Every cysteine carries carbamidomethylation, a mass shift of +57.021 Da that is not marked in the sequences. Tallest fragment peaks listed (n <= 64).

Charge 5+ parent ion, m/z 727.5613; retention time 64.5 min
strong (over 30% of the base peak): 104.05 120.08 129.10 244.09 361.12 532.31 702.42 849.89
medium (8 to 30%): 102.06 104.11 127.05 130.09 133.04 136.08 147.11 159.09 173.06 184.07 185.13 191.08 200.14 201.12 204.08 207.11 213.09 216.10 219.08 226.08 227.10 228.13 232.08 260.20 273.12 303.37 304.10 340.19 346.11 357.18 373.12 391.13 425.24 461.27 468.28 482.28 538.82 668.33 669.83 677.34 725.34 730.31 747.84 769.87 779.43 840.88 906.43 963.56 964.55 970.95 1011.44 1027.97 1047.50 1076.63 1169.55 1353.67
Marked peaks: 147.11 is y1 +K; 260.20 is y2 +L; 461.27 is y4 +SN; 532.31 is y5 +A; 702.42 is y7 +GI; 1047.50 is y10 +DDD; 669.83 is y12++ +YK; 769.87 is y14++ +AE; 849.89 is y15++ +C; 906.43 is y16++ +I; 970.95 is y17++ +E; 1027.97 is y18++ +N; 173.06 is b2 +GD; 304.10 is b3 +M; 391.13 is b4 +S; 730.31 is b7 +PEL; 1169.55 is b11; 1353.67 is b13 +LA; 677.34 is b13++; 129.10 is y1-H2O; 130.09 is y1-NH3; 725.34 is y13-H2O++; 840.88 is y15-H2O++; 373.12 is b4-H2O; 668.33 is b13-H2O++; 185.13 is internal LA; 191.08 is internal MS-CO; 200.14 is internal IN-CO; 204.08 is internal CA-CO; 213.09 is internal PD; 216.10 is internal NE-CO; 219.08 is internal MS; 226.08 is internal NE-H2O; 227.10 is internal PE; 228.13 is internal IN; 232.08 is internal CA; 244.09 is internal NE; 273.12 is internal ASN; 340.19 is internal PEL; 357.18 is internal INE; 361.12 is internal CAE; 425.24 is internal PDVL; 468.28 is internal PELK; 102.06 is immonium E; 104.05 is immonium M; 133.04 is immonium C(cam); 136.08 is immonium Y
Peptide call: GDMSPELKPDVLALINEICAEYKDDDGIASNLK
Probability correct: 99%
Molecular formula: C156H253N39O56S2
Calculated monoisotopic mass: 3632.7590 Da
Precursor error: +3.1 ppm
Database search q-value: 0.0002

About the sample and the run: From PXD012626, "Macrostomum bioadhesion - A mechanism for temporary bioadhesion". The specimen is from Macrostomum lignano. Sample conditions: strain: DV1; material: tail tissue; extract: deglycosylated. The proteins were cleaved with trypsin. Run on Q Exactive, fragmented with HCD.